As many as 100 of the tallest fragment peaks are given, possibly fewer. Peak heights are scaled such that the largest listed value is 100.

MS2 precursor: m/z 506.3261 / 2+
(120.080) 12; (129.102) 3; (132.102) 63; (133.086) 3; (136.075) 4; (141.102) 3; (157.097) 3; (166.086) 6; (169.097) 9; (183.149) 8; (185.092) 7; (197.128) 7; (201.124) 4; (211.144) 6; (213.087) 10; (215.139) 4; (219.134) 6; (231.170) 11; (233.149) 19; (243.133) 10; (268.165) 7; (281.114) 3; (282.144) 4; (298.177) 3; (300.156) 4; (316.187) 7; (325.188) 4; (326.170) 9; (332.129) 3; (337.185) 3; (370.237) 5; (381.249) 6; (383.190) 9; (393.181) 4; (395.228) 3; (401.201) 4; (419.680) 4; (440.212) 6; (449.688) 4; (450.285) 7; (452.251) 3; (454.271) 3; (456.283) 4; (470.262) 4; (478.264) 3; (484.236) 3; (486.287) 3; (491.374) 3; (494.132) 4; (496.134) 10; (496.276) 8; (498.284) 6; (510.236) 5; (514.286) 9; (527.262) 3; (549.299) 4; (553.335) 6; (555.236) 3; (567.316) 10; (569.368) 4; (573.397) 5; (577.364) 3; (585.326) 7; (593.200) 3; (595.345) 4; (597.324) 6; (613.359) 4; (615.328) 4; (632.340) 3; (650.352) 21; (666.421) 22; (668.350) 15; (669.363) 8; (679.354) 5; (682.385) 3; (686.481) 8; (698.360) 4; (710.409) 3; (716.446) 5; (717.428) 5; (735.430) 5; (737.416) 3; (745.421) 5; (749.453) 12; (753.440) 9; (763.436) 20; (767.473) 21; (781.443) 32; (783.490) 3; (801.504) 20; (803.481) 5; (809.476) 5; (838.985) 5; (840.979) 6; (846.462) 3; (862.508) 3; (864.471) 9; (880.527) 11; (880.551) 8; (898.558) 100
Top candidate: LPDIKVLTL (99%)
PTMs: none | Chemical formula: C48H86N10O13 | Calculated monoisotopic mass: 1010.6376 Da | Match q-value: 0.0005 | Protein's organism: Homo sapiens | Order taken from the database: K5-V6
Annotation:
mz,ion
132.102,y1
183.149,a2
211.144,b2
215.139,y2-H2O
233.149,y2
298.177,a3
326.170,b3
381.249,b7-H2O++
456.283,DIKV internal
553.335,PDIKV internal
573.397,y5
666.421,b6
686.481,y6
783.490,y7-H2O
801.504,y7
880.551,b8
898.558,y8

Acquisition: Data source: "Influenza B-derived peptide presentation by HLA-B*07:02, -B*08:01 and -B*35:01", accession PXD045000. Sample origin: Homo sapiens. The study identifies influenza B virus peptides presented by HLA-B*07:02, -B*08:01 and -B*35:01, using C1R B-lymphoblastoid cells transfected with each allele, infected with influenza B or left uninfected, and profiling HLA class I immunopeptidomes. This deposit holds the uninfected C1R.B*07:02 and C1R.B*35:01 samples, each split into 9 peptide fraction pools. Conditions of this sample: strain: C1R.B*07:02; material: B-lymphoblastoid cells; genotype: transfected with HLA-B*07:02; treatment: uninfected; extract: HLA class I peptides immunopurified with W6/32 antibody; fraction: pool 2. The samples were not digested with a protease. The experiment used Q Exactive as its mass spectrometer.